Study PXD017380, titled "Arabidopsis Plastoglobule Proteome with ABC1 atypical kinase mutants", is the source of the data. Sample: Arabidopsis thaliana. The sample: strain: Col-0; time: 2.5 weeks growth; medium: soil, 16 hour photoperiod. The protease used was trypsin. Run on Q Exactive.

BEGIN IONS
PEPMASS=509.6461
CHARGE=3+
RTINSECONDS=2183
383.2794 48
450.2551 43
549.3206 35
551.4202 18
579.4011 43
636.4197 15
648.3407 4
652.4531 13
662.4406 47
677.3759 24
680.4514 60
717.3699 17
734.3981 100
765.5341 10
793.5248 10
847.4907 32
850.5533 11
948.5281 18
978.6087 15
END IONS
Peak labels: 383.2794 b3, 450.2551 y3, 549.3206 y4, 579.4011 b5, 652.4531 a6, 662.4406 b6-H2O, 677.3759 y5, 680.4514 b6, 717.3699 y6-NH3, 734.3981 y6, 765.5341 a7, 793.5248 b7, 847.4907 y7, 850.5533 b8, 948.5281 y8, 978.6087 b9
First choice: RLIPVTLGQVFQR
Estimated probability: 99%
PTMs: none | Calculated monoisotopic mass: 1525.9093 Da | Mass error: +4.7 ppm | Share of listed intensity explained: 93% | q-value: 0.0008 | Measured neutral mass: 1525.916 Da | Specificity: one end was not made by the enzyme | Residues whose order the peaks leave open: R1-I3, P4-V5, F11-R13